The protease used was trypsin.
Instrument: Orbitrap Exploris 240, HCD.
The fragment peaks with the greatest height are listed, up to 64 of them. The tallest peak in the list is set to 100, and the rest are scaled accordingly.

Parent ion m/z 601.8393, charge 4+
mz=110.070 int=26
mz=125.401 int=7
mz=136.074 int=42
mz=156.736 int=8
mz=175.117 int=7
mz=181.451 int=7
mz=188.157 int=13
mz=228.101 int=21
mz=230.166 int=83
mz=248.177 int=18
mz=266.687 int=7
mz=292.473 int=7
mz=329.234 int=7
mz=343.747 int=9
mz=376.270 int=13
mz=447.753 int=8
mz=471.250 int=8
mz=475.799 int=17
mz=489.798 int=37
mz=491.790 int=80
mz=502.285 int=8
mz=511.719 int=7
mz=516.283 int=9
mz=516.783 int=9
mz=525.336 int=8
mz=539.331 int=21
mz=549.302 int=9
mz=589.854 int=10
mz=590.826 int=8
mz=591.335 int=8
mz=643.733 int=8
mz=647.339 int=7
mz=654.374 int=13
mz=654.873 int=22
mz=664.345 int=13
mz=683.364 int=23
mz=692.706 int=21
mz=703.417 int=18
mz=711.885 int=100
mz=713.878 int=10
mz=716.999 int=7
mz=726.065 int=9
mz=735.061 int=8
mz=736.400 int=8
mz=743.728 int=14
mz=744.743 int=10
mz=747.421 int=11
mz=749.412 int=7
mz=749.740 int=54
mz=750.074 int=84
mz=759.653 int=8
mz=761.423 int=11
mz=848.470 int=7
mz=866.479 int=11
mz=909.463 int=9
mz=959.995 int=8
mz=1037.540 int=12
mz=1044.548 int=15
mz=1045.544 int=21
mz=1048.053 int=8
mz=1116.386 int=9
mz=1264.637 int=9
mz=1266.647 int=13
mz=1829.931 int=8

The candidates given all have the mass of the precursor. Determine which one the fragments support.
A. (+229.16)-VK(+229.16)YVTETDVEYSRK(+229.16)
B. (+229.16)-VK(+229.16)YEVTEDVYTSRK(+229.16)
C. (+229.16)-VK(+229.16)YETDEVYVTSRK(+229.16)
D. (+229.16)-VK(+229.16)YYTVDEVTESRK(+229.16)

Option B, (+229.16)-VK(+229.16)YEVTEDVYTSRK(+229.16). Match counts for b and y ions: 8 for A, 15 for B, 9 for C and 5 for D.

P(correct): 99%
Peak assignments: 136.074 (Y immonium), 230.166 (intact tag), 266.687 (y2(2+)), 329.234 (b1), 343.747 (b2(2+)), 376.270 (y1), 489.798 (b4(2+)), 491.790 (y6(2+)), 539.331 (b5(2+)), 549.302 (y7(2+)), 589.854 (b6(2+)), 654.374 (b7(2+)), 664.345 (y9(2+)), 692.706 (y13(3+)), 703.417 (y4-NH3), 711.885 (b8(2+)), 713.878 (y10(2+)), 761.423 (b9(2+)), 866.479 (y5-NH3)